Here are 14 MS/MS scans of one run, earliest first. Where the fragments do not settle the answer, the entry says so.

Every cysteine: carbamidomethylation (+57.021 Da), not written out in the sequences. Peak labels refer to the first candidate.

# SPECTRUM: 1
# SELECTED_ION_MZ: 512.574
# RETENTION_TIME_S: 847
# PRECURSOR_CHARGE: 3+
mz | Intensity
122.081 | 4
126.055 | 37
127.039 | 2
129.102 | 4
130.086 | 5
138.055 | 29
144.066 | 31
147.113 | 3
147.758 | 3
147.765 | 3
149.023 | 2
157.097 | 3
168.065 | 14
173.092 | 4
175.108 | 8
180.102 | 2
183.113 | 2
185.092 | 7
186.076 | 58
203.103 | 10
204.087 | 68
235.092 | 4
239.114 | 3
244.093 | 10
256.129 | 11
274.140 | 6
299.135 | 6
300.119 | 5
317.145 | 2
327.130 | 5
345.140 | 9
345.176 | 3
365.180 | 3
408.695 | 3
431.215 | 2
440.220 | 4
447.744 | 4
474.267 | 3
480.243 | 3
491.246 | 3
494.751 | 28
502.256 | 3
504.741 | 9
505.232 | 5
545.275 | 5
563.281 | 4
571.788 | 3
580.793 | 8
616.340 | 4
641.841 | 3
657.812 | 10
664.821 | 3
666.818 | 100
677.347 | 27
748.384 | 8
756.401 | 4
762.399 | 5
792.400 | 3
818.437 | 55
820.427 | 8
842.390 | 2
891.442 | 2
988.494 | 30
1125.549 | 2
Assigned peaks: 147.11 = y_1; 762.40 = y_7; 891.44 = y_8; 988.49 = y_9; 494.75 = y_9^2; 545.28 = y_10^2; 580.79 = y_11^2; 244.09 = b_3; 345.14 = b_4; 129.10 = y_1-H2O; 130.09 = y_1-NH3; 180.10 = y_3-H2O^2; 431.22 = y_4-NH3; 571.79 = y_11-H2O^2; 327.13 = b_4-H2O; 317.15 = a_4; 138.06 = ox HexNAc fragment; 144.07 = ox HexNAc fragment; 168.07 = ox HexNAc-2H2O; 186.08 = ox HexNAc-H2O; 204.09 = ox HexNAc; 666.82 = Y0^2; 173.09 = internal AT
Likeliest peptide: GDATPEGEKATEK + O-linked sugar of composition HexNAc1 (+203.079 Da) (site open)
Estimated probability: 0.90

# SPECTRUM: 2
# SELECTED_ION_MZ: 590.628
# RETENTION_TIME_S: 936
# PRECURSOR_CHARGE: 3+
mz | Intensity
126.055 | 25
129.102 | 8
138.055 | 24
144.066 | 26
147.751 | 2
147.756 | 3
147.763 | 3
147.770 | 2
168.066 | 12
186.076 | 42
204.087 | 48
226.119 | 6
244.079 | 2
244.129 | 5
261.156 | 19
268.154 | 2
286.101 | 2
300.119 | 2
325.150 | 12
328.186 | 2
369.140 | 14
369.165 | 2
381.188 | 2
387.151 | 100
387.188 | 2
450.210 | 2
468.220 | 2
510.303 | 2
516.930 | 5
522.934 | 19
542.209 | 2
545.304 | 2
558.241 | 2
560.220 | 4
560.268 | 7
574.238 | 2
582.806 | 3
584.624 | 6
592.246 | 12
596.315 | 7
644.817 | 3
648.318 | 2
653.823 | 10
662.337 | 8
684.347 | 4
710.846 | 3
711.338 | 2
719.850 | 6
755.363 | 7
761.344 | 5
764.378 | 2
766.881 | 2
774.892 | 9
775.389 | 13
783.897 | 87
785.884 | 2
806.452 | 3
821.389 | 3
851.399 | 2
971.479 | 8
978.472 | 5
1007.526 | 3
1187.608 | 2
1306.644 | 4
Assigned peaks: 261.16 = y_2; 560.27 = y_5; 761.34 = y_7; 971.48 = y_9; 662.34 = y_12^2; 719.85 = y_13^2; 244.13 = b_2; 381.19 = b_3; 468.22 = b_4; 596.32 = b_5; 806.45 = b_7; 1007.53 = b_9; 1306.64 = b_12; 653.82 = b_12^2; 710.85 = b_13^2; 129.10 = y_1-H2O; 711.34 = y_13-NH3^2; 226.12 = b_2-H2O; 450.21 = b_4-H2O; 644.82 = b_12-H2O^2; 138.06 = ox HexNAc fragment; 144.07 = ox HexNAc fragment; 168.07 = ox HexNAc-2H2O; 186.08 = ox HexNAc-H2O; 204.09 = ox HexNAc; 522.93 = Y0^3; 783.90 = Y0^2; 300.12 = internal PSD
Likeliest peptide: KDHSKPISNPSDNK, carrying O-linked sugar of composition HexNAc1 (+203.079 Da) at an undetermined site
Estimated probability: 0.90

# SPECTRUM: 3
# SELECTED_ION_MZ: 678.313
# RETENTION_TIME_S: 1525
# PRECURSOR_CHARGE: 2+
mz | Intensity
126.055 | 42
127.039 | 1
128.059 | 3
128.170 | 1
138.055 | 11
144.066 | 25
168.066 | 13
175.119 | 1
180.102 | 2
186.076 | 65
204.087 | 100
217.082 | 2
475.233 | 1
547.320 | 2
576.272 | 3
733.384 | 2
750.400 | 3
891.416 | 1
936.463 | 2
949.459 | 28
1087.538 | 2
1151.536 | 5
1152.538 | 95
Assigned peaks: none made
Likeliest peptide: not identified

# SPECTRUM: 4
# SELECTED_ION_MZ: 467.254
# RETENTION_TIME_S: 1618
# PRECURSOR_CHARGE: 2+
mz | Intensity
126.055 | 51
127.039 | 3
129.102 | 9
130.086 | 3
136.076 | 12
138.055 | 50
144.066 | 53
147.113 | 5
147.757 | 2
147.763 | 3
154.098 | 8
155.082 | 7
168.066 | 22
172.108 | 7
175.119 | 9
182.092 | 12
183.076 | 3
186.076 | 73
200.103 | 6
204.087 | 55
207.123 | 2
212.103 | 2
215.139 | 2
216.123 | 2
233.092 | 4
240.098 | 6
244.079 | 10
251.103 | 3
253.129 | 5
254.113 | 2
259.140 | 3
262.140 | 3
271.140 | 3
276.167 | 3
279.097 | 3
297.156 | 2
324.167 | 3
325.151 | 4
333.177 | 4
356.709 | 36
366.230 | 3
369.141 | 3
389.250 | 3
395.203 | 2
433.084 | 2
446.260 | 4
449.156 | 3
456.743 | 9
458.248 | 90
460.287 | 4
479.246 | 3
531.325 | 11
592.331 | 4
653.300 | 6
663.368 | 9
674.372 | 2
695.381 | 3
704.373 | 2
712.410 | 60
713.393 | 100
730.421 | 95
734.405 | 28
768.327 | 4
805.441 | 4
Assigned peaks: 175.12 = y_1; 276.17 = y_2; 389.25 = y_3; 460.29 = y_4; 531.33 = y_5; 200.10 = b_2; 271.14 = b_3; 259.14 = y_2-NH3; 182.09 = b_2-H2O; 183.08 = b_2-NH3; 253.13 = b_3-H2O; 254.11 = b_3-NH3; 324.17 = b_4-H2O; 325.15 = b_4-NH3; 172.11 = a_2; 138.06 = ox HexNAc fragment; 144.07 = ox HexNAc fragment; 168.07 = ox HexNAc-2H2O; 186.08 = ox HexNAc-H2O; 204.09 = ox HexNAc; 730.42 = Y0; 215.14 = internal LT
Likeliest peptide: QAAALT[Glycan:O-HexNAc1]R
Estimated probability: 0.90
Modifications: O-linked sugar of composition HexNAc1 on T6; Chemical formula: C38H68N12O15; Bond coverage: 5 of 6

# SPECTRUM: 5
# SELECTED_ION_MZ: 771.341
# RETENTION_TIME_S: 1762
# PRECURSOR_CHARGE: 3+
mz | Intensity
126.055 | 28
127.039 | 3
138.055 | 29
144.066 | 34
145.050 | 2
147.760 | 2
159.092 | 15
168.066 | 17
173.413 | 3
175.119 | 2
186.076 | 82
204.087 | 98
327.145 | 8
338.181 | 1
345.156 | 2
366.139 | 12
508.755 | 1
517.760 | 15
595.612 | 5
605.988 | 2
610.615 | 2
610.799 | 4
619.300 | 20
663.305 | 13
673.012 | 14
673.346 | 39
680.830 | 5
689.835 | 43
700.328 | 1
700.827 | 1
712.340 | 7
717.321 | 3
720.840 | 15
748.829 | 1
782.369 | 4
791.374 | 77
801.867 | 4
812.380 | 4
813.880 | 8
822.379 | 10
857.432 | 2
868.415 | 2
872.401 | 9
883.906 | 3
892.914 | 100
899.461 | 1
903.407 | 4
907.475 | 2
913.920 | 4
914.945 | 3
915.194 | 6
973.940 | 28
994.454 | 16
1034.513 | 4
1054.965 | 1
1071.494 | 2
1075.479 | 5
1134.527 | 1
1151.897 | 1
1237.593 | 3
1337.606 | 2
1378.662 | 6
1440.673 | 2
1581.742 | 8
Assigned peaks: none made
Likeliest peptide: no confident match

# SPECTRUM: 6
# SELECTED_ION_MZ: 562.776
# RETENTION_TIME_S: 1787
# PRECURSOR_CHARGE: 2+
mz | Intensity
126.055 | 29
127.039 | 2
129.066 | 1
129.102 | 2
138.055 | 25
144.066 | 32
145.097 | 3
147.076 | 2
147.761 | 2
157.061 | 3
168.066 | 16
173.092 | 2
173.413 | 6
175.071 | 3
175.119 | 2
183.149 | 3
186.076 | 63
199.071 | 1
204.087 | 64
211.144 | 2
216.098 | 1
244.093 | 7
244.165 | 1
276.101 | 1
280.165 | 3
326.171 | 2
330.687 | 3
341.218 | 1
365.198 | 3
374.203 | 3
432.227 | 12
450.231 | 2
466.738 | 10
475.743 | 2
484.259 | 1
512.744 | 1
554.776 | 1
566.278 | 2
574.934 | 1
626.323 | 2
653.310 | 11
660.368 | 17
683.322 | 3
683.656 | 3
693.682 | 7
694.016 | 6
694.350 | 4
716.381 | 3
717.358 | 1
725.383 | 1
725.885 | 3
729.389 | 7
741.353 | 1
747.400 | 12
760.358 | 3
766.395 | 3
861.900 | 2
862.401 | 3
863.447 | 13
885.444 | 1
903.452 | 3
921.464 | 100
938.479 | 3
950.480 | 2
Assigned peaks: 175.12 = y_1; 450.23 = y_4; 660.37 = y_6; 330.69 = y_6^2; 747.40 = y_7; 374.20 = y_7^2; 175.07 = b_2; 729.39 = y_7-H2O; 365.20 = y_7-H2O^2; 157.06 = b_2-H2O; 244.09 = b_3-H2O; 147.08 = a_2; 138.06 = ox HexNAc fragment; 144.07 = ox HexNAc fragment; 168.07 = ox HexNAc-2H2O; 186.08 = ox HexNAc-H2O; 204.09 = ox HexNAc; 921.46 = Y0; 183.15 = internal PL-CO; 211.14 = internal PL
Likeliest peptide: SSSPLSSTR and O-linked sugar of composition HexNAc1 (+203.079 Da), position not fixed by the fragments
Estimated probability: 0.90

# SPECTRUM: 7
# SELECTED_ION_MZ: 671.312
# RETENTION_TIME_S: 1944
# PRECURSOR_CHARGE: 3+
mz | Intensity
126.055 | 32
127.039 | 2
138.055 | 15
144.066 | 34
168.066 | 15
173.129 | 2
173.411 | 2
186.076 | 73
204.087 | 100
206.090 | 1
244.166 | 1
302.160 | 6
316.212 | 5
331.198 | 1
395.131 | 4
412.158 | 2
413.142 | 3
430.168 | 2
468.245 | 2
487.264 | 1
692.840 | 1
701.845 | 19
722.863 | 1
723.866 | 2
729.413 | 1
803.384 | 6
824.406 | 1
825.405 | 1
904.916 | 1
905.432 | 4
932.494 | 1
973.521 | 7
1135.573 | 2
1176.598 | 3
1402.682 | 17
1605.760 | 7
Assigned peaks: none made
Likeliest peptide: no peptide assigned

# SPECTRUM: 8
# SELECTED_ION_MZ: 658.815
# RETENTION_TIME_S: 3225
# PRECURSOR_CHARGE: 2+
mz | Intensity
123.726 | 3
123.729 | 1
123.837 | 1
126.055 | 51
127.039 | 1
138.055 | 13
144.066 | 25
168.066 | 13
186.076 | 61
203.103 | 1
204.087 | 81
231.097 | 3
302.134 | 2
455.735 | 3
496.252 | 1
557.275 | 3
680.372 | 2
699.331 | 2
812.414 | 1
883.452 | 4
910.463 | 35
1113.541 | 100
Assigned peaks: 496.25 = y_4; 680.37 = y_6; 231.10 = b_2; 302.13 = b_3; 203.10 = a_2; 138.06 = ox HexNAc fragment; 144.07 = ox HexNAc fragment; 168.07 = ox HexNAc-2H2O; 186.08 = ox HexNAc-H2O; 204.09 = ox HexNAc; 455.74 = Y0^2; 557.28 = Y1^2; 910.46 = Y0; 1113.54 = Y1
Likeliest peptide: TEAISFSR with O-linked sugar of composition HexNAc2 (+406.159 Da) (unlocalised)
Estimated probability: 0.90

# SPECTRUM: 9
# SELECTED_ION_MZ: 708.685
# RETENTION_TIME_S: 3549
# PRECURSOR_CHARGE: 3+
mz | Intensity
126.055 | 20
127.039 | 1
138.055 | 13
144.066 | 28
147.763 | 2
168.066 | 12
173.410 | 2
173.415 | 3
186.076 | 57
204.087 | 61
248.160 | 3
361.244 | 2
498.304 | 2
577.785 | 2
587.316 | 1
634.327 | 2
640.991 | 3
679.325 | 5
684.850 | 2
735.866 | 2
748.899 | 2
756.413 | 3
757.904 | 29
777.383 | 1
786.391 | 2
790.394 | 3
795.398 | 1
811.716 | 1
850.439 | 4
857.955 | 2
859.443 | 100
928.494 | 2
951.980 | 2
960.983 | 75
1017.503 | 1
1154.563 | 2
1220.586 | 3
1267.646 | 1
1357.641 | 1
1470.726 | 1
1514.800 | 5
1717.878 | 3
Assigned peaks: 248.16 = y_2; 361.24 = y_3; 498.30 = y_4; 928.49 = y_8; 587.32 = b_5; 1017.50 = b_9; 1154.56 = b_10; 577.79 = b_10^2; 1267.65 = b_11; 634.33 = b_11^2; 684.85 = b_12^2; 138.06 = ox HexNAc fragment; 144.07 = ox HexNAc fragment; 168.07 = ox HexNAc-2H2O; 186.08 = ox HexNAc-H2O; 204.09 = ox HexNAc; 757.90 = Y0^2; 859.44 = Y1^2; 1514.80 = Y0; 1717.88 = Y1
Likeliest peptide: LTRTDGIMEHITK with O-linked sugar of composition HexNAc3 (+609.238 Da); the site is not settled
Estimated probability: 0.90

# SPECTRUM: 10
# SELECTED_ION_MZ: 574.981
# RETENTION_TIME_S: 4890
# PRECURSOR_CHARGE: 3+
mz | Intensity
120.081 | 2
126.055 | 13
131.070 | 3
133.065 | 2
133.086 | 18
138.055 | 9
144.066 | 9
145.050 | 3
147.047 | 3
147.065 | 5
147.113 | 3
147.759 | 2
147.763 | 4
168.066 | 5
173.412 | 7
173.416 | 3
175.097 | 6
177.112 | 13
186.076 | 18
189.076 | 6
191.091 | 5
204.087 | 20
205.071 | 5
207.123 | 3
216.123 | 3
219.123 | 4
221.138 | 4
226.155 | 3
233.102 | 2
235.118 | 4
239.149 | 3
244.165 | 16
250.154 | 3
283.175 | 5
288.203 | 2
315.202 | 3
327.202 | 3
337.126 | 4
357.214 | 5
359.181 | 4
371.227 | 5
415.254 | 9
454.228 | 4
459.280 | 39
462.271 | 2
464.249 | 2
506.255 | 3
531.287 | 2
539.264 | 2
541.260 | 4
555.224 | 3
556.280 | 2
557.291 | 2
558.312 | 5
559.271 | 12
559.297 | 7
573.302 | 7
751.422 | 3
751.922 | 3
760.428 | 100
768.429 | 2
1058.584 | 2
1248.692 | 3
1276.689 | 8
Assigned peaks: none made
Likeliest peptide: not identified

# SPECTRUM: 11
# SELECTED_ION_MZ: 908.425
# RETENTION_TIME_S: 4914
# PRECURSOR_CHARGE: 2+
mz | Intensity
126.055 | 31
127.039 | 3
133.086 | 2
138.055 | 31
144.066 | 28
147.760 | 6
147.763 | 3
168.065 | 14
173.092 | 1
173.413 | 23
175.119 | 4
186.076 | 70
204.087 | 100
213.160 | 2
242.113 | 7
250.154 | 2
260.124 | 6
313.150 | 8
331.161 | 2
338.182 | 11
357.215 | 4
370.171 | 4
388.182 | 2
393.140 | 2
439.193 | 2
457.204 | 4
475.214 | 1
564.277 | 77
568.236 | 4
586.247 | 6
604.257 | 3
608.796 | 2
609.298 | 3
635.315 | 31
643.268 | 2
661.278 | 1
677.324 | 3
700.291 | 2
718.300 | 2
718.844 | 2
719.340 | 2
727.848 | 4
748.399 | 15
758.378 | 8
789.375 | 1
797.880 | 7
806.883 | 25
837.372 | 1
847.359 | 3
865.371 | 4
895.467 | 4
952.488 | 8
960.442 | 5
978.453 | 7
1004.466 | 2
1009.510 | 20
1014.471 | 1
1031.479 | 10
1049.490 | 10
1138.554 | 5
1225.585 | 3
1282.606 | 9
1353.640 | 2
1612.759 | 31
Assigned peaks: 175.12 = y_1; 338.18 = y_2; 564.28 = y_4; 635.32 = y_5; 748.40 = y_6; 895.47 = y_7; 952.49 = y_8; 1009.51 = y_9; 1138.55 = y_10; 1225.59 = y_11; 1282.61 = y_12; 1353.64 = y_13; 677.32 = y_13^2; 727.85 = y_14^2; 260.12 = b_3; 331.16 = b_4; 388.18 = b_5; 475.21 = b_6; 604.26 = b_7; 661.28 = b_8; 718.30 = b_9; 865.37 = b_10; 978.45 = b_11; 1049.49 = b_12; 718.84 = y_14-H2O^2; 719.34 = y_14-NH3^2; 242.11 = b_3-H2O; 313.15 = b_4-H2O; 370.17 = b_5-H2O; 457.20 = b_6-H2O; 586.25 = b_7-H2O; 643.27 = b_8-H2O; 700.29 = b_9-H2O; 847.36 = b_10-H2O; 960.44 = b_11-H2O; 1031.48 = b_12-H2O; 837.37 = a_10; 138.06 = ox HexNAc fragment; 144.07 = ox HexNAc fragment; 168.07 = ox HexNAc-2H2O; 186.08 = ox HexNAc-H2O; 204.09 = ox HexNAc; 806.88 = Y0^2; 1612.76 = Y0; 173.09 = internal AT
Likeliest peptide: SATAGSEGGFLAPEYR + O-linked sugar of composition HexNAc1 (+203.079 Da) (site open)
Estimated probability: 0.90

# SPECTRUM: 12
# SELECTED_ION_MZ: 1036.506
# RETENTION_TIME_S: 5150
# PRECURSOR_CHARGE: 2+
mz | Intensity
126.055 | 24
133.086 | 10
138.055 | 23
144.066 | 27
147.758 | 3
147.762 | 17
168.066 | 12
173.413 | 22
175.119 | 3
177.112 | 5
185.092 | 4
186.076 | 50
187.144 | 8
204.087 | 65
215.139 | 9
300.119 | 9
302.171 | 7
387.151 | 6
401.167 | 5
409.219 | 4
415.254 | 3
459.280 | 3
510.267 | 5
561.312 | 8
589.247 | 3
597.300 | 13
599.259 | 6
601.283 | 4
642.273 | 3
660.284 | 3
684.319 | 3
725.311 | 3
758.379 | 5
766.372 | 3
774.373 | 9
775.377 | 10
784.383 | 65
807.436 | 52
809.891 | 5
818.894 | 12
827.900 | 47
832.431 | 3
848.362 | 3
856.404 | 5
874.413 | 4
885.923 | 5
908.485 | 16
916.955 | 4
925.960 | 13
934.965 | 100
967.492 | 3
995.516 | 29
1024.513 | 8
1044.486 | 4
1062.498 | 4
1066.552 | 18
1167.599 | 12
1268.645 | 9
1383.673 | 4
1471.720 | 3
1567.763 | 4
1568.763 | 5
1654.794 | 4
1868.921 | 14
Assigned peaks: 175.12 = y_1; 409.22 = y_3; 510.27 = y_4; 597.30 = y_5; 807.44 = y_7; 908.49 = y_8; 995.52 = y_9; 1066.55 = y_10; 1167.60 = y_11; 1268.65 = y_12; 1383.67 = y_13; 1567.76 = y_15; 784.38 = y_15^2; 1654.79 = y_16; 827.90 = y_16^2; 215.14 = b_2; 302.17 = b_3; 601.28 = b_6; 874.41 = b_9; 1062.50 = b_11; 775.38 = y_15-H2O^2; 818.89 = y_16-H2O^2; 684.32 = b_7-H2O; 856.40 = b_9-H2O; 1044.49 = b_11-H2O; 187.14 = a_2; 138.06 = ox HexNAc fragment; 144.07 = ox HexNAc fragment; 168.07 = ox HexNAc-2H2O; 186.08 = ox HexNAc-H2O; 204.09 = ox HexNAc; 934.97 = Y0^2; 1868.92 = Y0; 185.09 = internal SP; 300.12 = internal PSD; 387.15 = internal SPSD; 401.17 = internal PSDT; 1568.76 = y_15+i
Likeliest peptide: TLSPSDTTASTPISTFSR and O-linked sugar of composition HexNAc1 (+203.079 Da), position not fixed by the fragments
Estimated probability: 0.90

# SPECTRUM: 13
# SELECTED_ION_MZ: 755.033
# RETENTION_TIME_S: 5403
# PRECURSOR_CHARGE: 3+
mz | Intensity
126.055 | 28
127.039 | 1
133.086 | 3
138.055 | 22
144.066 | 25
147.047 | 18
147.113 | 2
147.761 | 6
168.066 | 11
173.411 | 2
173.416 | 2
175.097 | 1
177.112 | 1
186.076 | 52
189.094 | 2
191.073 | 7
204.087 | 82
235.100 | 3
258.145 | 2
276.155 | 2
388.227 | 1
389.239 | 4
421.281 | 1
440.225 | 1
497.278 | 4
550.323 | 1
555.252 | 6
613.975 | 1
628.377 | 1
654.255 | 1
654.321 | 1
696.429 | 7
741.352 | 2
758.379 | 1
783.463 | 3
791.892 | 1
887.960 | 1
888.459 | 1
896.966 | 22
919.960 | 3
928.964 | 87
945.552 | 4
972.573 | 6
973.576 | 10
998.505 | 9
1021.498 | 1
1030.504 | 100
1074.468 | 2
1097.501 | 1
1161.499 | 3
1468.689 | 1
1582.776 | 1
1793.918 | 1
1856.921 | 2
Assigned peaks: 147.11 = y_1; 276.16 = y_2; 389.24 = y_3; 696.43 = y_6; 783.46 = y_7; 440.23 = b_4; 555.25 = b_5; 654.32 = b_6; 741.35 = b_7; 1074.47 = b_9; 1161.50 = b_10; 1468.69 = b_13; 258.15 = y_2-H2O; 1097.50 = b_10-CH4SO; 138.06 = ox HexNAc fragment; 144.07 = ox HexNAc fragment; 168.07 = ox HexNAc-2H2O; 186.08 = ox HexNAc-H2O; 204.09 = ox HexNAc; 928.96 = Y0^2; 1030.50 = Y1^2; 1856.92 = Y0; 421.28 = internal PPLL; 550.32 = internal PPLLE
Likeliest peptide: RGPEDVSWM[Oxidation]SPPLLEK plus O-linked sugar of composition HexNAc2 (+406.159 Da), site not determined
Estimated probability: 0.90

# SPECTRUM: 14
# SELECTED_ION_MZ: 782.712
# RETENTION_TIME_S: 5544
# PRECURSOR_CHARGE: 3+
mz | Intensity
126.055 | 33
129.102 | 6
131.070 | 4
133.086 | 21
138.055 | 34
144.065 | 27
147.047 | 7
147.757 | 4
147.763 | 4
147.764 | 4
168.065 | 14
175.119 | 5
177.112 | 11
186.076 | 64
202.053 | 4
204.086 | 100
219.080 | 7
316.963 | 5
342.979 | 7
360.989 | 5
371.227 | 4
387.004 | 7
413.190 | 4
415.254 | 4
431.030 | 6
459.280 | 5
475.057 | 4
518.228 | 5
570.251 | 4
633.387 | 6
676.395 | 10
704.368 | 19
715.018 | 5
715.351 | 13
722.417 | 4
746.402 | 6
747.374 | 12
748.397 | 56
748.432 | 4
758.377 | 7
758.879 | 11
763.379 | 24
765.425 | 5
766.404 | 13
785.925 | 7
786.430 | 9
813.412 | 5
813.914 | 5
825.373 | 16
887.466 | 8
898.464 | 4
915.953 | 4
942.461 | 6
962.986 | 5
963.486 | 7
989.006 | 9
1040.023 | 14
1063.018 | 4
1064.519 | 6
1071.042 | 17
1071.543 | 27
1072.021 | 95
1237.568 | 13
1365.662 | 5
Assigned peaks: none made
Likeliest peptide: no peptide assigned

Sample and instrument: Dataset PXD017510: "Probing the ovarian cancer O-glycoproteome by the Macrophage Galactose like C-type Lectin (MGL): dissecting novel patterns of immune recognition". Organism(s): Homo sapiens. Cell lysate or neuraminidase-treated conditioned medium digested with trypsin, C18 cleanup, neuraminidase, VVA lectin weak affinity chromatography enrichment of Tn glycopeptides, StageTip desalting; nanoLC Orbitrap Fusion with top-5 HCD and ETD fragmentation. The sample: strain: OVCAR-3; material: total cell lysate; genotype: COSMC knockout (SimpleCell); medium: RPMI 1640 with 10% fetal calf serum; health: ovarian cancer; extract: VVA lectin weak affinity chromatography Tn-glycopeptide enrichment. Digestion was done with trypsin. For these measurements the instrument was Orbitrap Fusion and fragmentation was done by HCD.